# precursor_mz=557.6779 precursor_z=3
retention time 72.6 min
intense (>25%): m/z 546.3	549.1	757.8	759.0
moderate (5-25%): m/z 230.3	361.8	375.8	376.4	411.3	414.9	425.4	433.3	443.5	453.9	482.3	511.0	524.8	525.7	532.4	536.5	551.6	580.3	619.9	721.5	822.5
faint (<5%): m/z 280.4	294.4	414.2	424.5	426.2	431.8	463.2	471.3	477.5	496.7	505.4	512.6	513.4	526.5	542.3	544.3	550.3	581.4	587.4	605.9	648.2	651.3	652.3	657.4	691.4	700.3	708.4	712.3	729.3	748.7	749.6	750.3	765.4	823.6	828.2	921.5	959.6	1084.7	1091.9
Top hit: (tmt)-K(tmt)YVGGGAFGK(tmt), 99%
Formula: C70[13C]12H130N15[15N]3O18 | Monoisotopic mass: 1670.0124 Da | Precursor mass error: -0.3 ppm | Intensity explained: 34% | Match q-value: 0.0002 | Source protein: CBL-interacting protein kinase 23 (PAPYR_619, A0ABQ8UU28) | Protein's organism: Paratrimastix pyriformis | Observed mass: 1670.012 Da | Order not shown by the fragments: none
Fragment matches:
376.4: y1
433.3: y2
580.3: y3
651.3: y4
708.4: y5
765.4: y6
822.5: y7
921.5: y8
1084.7: y9
587.4: b1
294.4: b1^2+
375.8: b2^2+
425.4: b3^2+
453.9: b4^2+
482.3: b5^2+
511.0: b6^2+
546.3: b7^2+
619.9: b8^2+
581.4: y3 isotope
823.6: y7 isotope

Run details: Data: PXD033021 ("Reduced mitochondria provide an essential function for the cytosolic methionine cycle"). The sample comes from Paratrimastix pyriformis. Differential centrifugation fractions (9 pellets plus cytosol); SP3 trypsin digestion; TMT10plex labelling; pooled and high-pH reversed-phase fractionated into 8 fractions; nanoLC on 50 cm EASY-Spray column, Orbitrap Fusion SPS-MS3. Conditions of this sample: material: cells; tmt channels: differential centrifugation subcellular fractions (LOPIT). Peptides were generated by digestion with trypsin. Instrument: Orbitrap Fusion, CID. Low-resolution MS/MS; allow 0.5 m/z on fragment masses.